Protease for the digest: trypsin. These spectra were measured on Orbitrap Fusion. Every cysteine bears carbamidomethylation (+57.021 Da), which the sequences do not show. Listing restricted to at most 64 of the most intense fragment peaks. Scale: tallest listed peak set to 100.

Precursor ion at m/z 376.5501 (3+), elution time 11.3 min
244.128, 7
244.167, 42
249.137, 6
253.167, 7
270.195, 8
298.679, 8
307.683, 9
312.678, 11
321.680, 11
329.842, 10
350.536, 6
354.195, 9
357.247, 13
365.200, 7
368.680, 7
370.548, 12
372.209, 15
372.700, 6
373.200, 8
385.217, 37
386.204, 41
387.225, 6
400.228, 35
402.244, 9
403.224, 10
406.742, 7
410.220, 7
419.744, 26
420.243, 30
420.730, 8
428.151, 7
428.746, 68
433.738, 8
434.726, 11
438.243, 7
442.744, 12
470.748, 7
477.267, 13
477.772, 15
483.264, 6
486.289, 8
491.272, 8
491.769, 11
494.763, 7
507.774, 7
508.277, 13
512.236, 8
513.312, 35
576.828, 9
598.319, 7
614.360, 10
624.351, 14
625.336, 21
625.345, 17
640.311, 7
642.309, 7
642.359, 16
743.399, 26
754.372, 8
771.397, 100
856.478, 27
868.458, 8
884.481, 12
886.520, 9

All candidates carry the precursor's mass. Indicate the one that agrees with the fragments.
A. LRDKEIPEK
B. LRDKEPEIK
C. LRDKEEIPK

LRDKEEIPK, choice C.

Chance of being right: 99%
Fragment ions: 244.167 [y2] | 357.247 [y3] | 486.289 [y4] | 507.774 [y8^2] | 270.195 [b2] | 385.217 [b3] | 513.312 [b4] | 642.359 [b5] | 321.680 [b5^2] | 771.397 [b6] | 386.204 [b6^2] | 884.481 [b7] | 442.744 [b7^2] | 491.272 [b8^2] | 598.319 [y5-NH3] | 420.730 [y7-H2O^2] | 253.167 [b2-NH3] | 624.351 [b5-H2O] | 625.336 [b5-NH3] | 312.678 [b5-H2O^2] | 754.372 [b6-NH3] | 433.738 [b7-H2O^2] | 614.360 [a5] | 743.399 [a6] | 370.548 [precursor-H2O^3] | 244.128 [int DK] | 400.228 [int RDK]